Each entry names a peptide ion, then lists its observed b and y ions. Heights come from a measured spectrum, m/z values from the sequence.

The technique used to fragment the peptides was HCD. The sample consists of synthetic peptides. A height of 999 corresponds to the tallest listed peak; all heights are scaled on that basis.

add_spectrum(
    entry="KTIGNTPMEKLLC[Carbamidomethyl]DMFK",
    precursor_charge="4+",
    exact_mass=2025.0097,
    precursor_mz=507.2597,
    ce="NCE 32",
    peaks=[
    (147.113,290,"y1"),
    (230.150,60,"b2"),
    (294.181,350,"y2"),
    (308.177,50,"b6^2+"),
    (343.234,150,"b3"),
    (350.643,20,"y5^2+"),
    (356.703,20,"b7^2+"),
    (400.255,220,"b4"),
    (425.222,250,"y3"),
    (471.231,579,"y11^3+"),
    (504.913,20,"y12^3+"),
    (514.298,400,"b5"),
    (527.775,200,"y8^2+"),
    (540.249,230,"y4"),
    (592.296,160,"y9^2+"),
    (607.334,20,"b11^2+"),
    (615.346,220,"b6"),
    (657.816,519,"y10^2+"),
    (700.279,420,"y5"),
    (706.343,999,"y11^2+"),
    (712.399,70,"b7"),
    (756.867,20,"y12^2+"),
    (813.363,420,"y6"),
    (842.399,20,"y14^2+"),
    (926.447,370,"y7"),
    (1054.542,160,"y8"),
    (1183.585,160,"y9"),
    (1314.625,30,"y10")
]
)

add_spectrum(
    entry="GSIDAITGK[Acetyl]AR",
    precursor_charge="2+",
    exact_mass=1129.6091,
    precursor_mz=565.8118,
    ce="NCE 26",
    peaks=[
    (145.061,30,"b2"),
    (175.119,30,"y1"),
    (246.156,50,"y2"),
    (258.145,30,"b3"),
    (373.172,100,"b4"),
    (416.262,30,"y3"),
    (444.209,180,"b5"),
    (473.283,420,"y4"),
    (493.785,40,"y9^2+"),
    (557.293,90,"b6"),
    (574.331,999,"y5"),
    (658.341,50,"b7"),
    (687.415,529,"y6"),
    (758.452,310,"y7"),
    (873.479,500,"y8"),
    (986.563,20,"y9")
]
)

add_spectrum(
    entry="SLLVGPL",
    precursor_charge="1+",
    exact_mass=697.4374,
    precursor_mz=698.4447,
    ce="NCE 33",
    peaks=[
    (201.123,569,"b2"),
    (229.155,879,"y2"),
    (286.176,579,"y3"),
    (314.207,999,"b3"),
    (385.245,130,"y4"),
    (413.276,100,"b4"),
    (470.297,60,"b5"),
    (498.329,50,"y5")
]
)

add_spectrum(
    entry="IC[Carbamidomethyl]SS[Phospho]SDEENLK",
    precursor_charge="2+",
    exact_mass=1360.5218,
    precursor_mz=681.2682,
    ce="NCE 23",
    peaks=[
    (147.113,120,"y1"),
    (260.197,70,"y2"),
    (274.122,939,"b2"),
    (361.154,100,"b3"),
    (374.240,120,"y3"),
    (503.282,90,"y4"),
    (624.726,989,"y10^2+"),
    (730.211,80,"b6"),
    (747.352,120,"y6"),
    (834.384,140,"y7"),
    (1001.382,150,"y8"),
    (1088.414,999,"y9"),
    (1215.424,60,"b10"),
    (1248.445,100,"y10")
]
)

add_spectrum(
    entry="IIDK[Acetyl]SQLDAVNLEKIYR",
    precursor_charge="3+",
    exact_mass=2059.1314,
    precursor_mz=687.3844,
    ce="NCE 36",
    peaks=[
    (175.119,360,"y1"),
    (227.175,300,"b2"),
    (338.182,350,"y2"),
    (342.202,130,"b3"),
    (451.266,350,"y3"),
    (468.269,130,"y7^2+"),
    (512.308,40,"b4"),
    (553.322,160,"y9^2+"),
    (579.361,430,"y4"),
    (610.835,160,"y10^2+"),
    (667.377,130,"y11^2+"),
    (708.404,440,"y5"),
    (727.398,30,"b6"),
    (731.407,50,"y12^2+"),
    (774.923,160,"y13^2+"),
    (821.488,340,"y6"),
    (859.975,120,"y14^2+"),
    (917.489,569,"y15^2+"),
    (935.531,999,"y7"),
    (1034.599,430,"y8"),
    (1105.636,629,"y9"),
    (1220.663,729,"y10"),
    (1333.747,480,"y11"),
    (1461.806,50,"y12"),
    (1548.838,190,"y13")
]
)

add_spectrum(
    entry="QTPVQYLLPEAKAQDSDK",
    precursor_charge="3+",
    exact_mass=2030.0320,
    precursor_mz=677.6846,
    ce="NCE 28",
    peaks=[
    (147.113,80,"y1"),
    (230.114,320,"b2"),
    (349.172,140,"y3"),
    (396.198,20,"y7^2+"),
    (426.235,80,"b4"),
    (431.717,140,"y8^2+"),
    (464.199,20,"y4"),
    (544.765,829,"y10^2+"),
    (592.257,20,"y5"),
    (601.307,999,"y11^2+"),
    (657.849,160,"y12^2+"),
    (663.294,150,"y6"),
    (717.357,20,"b6"),
    (739.380,380,"y13^2+"),
    (791.389,80,"y7"),
    (803.410,360,"y14^2+"),
    (830.441,30,"b7"),
    (852.944,130,"y15^2+"),
    (862.427,130,"y8"),
    (901.470,959,"y16^2+"),
    (951.994,40,"y17^2+"),
    (991.469,60,"y9"),
    (1088.522,839,"y10"),
    (1201.606,160,"y11"),
    (1314.690,60,"y12"),
    (1477.753,30,"y13")
]
)

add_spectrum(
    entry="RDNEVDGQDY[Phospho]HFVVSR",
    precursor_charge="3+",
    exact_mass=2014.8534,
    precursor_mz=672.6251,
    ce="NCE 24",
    peaks=[
    (175.119,40,"y1"),
    (262.151,130,"y2"),
    (272.135,80,"b2"),
    (361.219,180,"y3"),
    (372.711,130,"y6^2+"),
    (460.288,200,"y4"),
    (494.226,410,"y7^2+"),
    (515.221,100,"b4"),
    (551.740,150,"y8^2+"),
    (607.356,280,"y5"),
    (614.289,80,"b5"),
    (644.280,999,"y10^2+"),
    (701.793,120,"y11^2+"),
    (705.260,300,"b11^2+"),
    (729.316,539,"b6"),
    (744.415,90,"y6"),
    (751.327,70,"y12^2+"),
    (778.794,190,"b12^2+"),
    (828.328,220,"b13^2+"),
    (872.870,110,"y14^2+"),
    (877.862,250,"b14^2+"),
    (914.396,80,"b8"),
    (1029.423,210,"b9"),
    (1102.472,40,"y8"),
    (1272.453,30,"b10")
]
)

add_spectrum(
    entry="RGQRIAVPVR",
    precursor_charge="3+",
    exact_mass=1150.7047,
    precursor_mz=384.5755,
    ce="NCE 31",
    peaks=[
    (175.119,999,"y1"),
    (186.124,120,"y3^2+"),
    (214.130,50,"b2"),
    (249.648,290,"b4^2+"),
    (274.187,30,"y2"),
    (306.190,30,"b5^2+"),
    (327.719,50,"y6^2+"),
    (341.709,130,"b6^2+"),
    (342.188,60,"b3"),
    (371.240,679,"y3"),
    (391.243,749,"b7^2+"),
    (439.770,220,"b8^2+"),
    (469.798,30,"y8^2+"),
    (470.309,210,"y4"),
    (489.304,310,"b9^2+"),
    (498.309,440,"y9^2+"),
    (541.346,330,"y5"),
    (654.430,160,"y6")
]
)

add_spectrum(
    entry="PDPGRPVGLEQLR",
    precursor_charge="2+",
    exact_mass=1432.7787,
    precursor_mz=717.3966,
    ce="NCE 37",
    peaks=[
    (175.119,50,"y1"),
    (213.087,10,"b2"),
    (416.262,20,"y3"),
    (611.357,999,"y11^2+"),
    (715.410,20,"y6"),
    (911.531,160,"y8")
]
)

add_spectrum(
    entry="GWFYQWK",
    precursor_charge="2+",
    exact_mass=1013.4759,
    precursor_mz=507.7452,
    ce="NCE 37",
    peaks=[
    (147.113,210,"y1"),
    (244.108,999,"b2"),
    (333.192,989,"y2"),
    (391.176,20,"b3"),
    (461.251,180,"y3"),
    (624.314,410,"y4"),
    (771.382,460,"y5")
]
)

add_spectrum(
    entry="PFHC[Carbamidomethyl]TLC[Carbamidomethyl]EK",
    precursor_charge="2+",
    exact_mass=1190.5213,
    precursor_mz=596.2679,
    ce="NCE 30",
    peaks=[
    (147.113,150,"y1"),
    (245.128,80,"b2"),
    (276.155,90,"y2"),
    (382.187,120,"b3"),
    (436.186,100,"y3"),
    (474.207,999,"y7^2+"),
    (547.742,270,"y8^2+"),
    (549.270,30,"y4"),
    (643.266,20,"b5"),
    (650.318,150,"y5"),
    (756.350,30,"b6"),
    (810.348,460,"y6"),
    (916.380,30,"b7"),
    (947.407,390,"y7"),
    (1045.423,30,"b8"),
    (1094.476,90,"y8")
]
)